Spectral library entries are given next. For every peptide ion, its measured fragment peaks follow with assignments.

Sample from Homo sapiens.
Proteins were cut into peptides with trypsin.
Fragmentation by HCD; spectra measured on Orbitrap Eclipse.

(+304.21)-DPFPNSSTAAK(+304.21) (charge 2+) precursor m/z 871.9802
112.502 74
112.518 59
112.532 55
118.665 79
118.783 67
125.349 67
125.454 57
140.558 65
148.823 58
148.828 57
148.837 58
148.842 99
148.847 158
148.851 102
148.856 267
148.861 433
148.866 281
148.871 139
148.876 169
148.881 117
148.885 95
148.890 69
149.206 74
158.677 80
169.080 56
175.118 169
180.541 68
181.612 639
185.916 55
193.207 69
207.255 68
217.133 68
230.169 219
233.179 91
246.155 127
299.134 55 int. PNS
305.213 189 tag ion
335.464 54
420.240 999 b1
420.259 73
451.318 250 y1
490.223 122
522.355 220 y2
534.282 81
593.393 124 y3
604.308 60
636.365 201 a3
664.360 249 b3
694.440 132 y4
781.471 99 y5
853.856 56
868.501 154 y6
962.492 58 b6
1079.597 458 y8
1149.067 58
1150.574 79 b8
1166.591 73
1168.602 59
1169.596 65
1323.720 201 y10
1569.805 71
1582.818 61
1586.831 64
1587.827 141
How sure: 0.99

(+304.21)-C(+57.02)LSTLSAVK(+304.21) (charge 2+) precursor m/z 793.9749
110.071 109
136.076 220
175.119 234
181.609 813
181.616 124
230.170 725
232.177 148
233.180 354
235.111 235
253.121 266
305.214 748 tag ion
320.135 109
322.143 101
322.187 101
323.225 280
340.154 805
348.257 89
374.236 123
376.252 117
387.162 99
388.288 228
434.257 114
437.206 719
437.250 204 a1
451.320 999 y1
465.245 958 b1
468.278 105
539.314 113
548.373 158
550.334 134 a2
550.389 302 y2
578.329 253 b2
610.352 141
621.425 204 y3
665.361 247 b3
691.338 103
708.457 277 y4
740.909 94
749.401 195
762.377 119
763.381 134
766.409 225 b4
767.411 235
821.542 115 y5
862.488 110
875.460 89
876.465 109
879.493 186 b5
880.495 281
949.514 116
966.525 188 b6
967.527 274
1019.549 90 b7-18
1020.558 134
1037.559 95 b7
1038.566 256
1137.632 295
1202.641 299
1266.640 128
1368.737 95
1427.807 288
1429.819 170
1430.819 232
1432.828 273
How sure: 0.99